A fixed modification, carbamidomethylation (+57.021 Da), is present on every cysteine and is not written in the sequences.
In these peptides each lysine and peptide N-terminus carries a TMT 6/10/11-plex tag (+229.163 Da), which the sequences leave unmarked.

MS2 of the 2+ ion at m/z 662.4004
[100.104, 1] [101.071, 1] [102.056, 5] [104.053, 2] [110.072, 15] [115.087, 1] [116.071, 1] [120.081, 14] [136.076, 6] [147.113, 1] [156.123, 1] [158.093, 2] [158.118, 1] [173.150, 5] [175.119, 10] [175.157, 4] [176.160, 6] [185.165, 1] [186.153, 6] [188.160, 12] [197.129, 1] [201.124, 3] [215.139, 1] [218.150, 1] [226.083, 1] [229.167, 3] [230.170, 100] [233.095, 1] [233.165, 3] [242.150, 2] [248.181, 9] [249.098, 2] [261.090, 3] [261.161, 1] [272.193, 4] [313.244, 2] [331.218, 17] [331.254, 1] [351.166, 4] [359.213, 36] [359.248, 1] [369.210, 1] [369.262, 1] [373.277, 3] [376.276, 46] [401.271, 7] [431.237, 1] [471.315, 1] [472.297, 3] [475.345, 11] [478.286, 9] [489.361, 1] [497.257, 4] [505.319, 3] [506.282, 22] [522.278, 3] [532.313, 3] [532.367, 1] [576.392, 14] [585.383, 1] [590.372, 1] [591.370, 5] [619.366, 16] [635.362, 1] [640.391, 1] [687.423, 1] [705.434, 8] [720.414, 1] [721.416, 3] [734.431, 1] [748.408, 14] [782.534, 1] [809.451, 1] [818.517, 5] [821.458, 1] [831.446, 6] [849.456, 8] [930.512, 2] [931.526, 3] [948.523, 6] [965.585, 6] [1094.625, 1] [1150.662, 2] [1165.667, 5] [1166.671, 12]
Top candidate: EFLETVK (99%)
PTMs: only the fixed ones
Chemical formula: C56[13C]8H104N10[15N]2O17
Bonds covered: 6 of 6
From protein: Core histone macro-H2A.2 (Macroh2a2, Q8CCK0)
Residues: 240-246
Protein's organism: Mus musculus
Precursor neutral mass: 1322.786 Da
Residues the ladder does not order: none
Peak annotations: 102.06 (imm E), 120.08 (imm F), 201.12 (internal-TV), 230.17 (intact tag), 233.17 (internal-FL-CO), 261.16 (internal-FL), 331.22 (a1), 359.21 (b1), 359.25 (y1-NH3), 376.28 (y1), 475.35 (y2), 478.29 (a2), 506.28 (b2), 576.39 (y3), 591.37 (a3), 619.37 (b3), 687.42 (y4-H2O), 705.43 (y4), 720.41 (a4), 748.41 (b4), 818.52 (y5), 821.46 (a5), 831.45 (b5-H2O), 849.46 (b5), 930.51 (b6-H2O), 948.52 (b6), 965.59 (y6)

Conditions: The specimen is from Mus musculus. Conditions of this sample: strain: C57BL/6 background; material: tibialis anterior muscle; health: mixed: healthy and Duchenne muscular dystrophy models; time: 80 weeks of age; multiplexed genotypes: wild type, mdx, mdx52 (3 mice each); fraction: IEF fraction 48. The digest was prepared with trypsin. Precursors were fragmented using HCD; instrument: Q Exactive.